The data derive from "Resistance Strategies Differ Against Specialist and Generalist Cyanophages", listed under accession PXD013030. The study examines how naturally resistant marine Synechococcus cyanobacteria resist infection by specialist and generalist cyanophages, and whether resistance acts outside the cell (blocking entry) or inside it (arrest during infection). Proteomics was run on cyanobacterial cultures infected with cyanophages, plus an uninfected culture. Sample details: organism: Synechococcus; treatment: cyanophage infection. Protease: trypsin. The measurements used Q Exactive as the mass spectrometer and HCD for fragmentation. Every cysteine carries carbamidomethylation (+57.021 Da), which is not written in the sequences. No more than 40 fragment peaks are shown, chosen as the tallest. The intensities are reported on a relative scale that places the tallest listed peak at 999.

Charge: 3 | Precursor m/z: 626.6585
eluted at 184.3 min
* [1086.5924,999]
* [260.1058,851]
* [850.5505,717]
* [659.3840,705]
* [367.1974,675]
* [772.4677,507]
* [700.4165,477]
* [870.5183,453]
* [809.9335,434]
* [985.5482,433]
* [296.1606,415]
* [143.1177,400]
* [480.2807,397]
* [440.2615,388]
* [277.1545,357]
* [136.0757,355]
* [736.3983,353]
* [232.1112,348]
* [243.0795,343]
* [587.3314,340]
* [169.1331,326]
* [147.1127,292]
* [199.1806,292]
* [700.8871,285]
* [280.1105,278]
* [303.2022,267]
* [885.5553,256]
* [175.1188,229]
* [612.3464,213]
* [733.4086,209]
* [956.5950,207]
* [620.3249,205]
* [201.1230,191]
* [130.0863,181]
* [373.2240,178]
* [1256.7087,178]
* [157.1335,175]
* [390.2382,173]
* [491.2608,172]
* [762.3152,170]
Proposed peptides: {"VCFAGSGITDGLLFHGVK": "99%"}
Modified residues: only the fixed ones
Calculated monoisotopic mass: 1876.9506 Da
Precursor error: +1.7 ppm
Share of listed intensity explained: 44%
Bonds covered: 12 of 17
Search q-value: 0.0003
Neutral mass: 1876.954 Da
Specificity: one end was not made by the enzyme
Order not shown by the fragments: V1-C2, G5-S6, G7-I8, G11-L12, G16-V17
Interpreted peaks: y1-17 (130.0863), y1 (147.1127), a2 (232.1112), b2 (260.1058), y3 (303.2022), y4 (440.2615), y5 (587.3314), y6 (700.4165), y14^2+ (700.8871), y15^2+ (736.3983), y16^2+ (809.9335), y8 (870.5183), y9 (985.5482), y10 (1086.5924), y12 (1256.7087)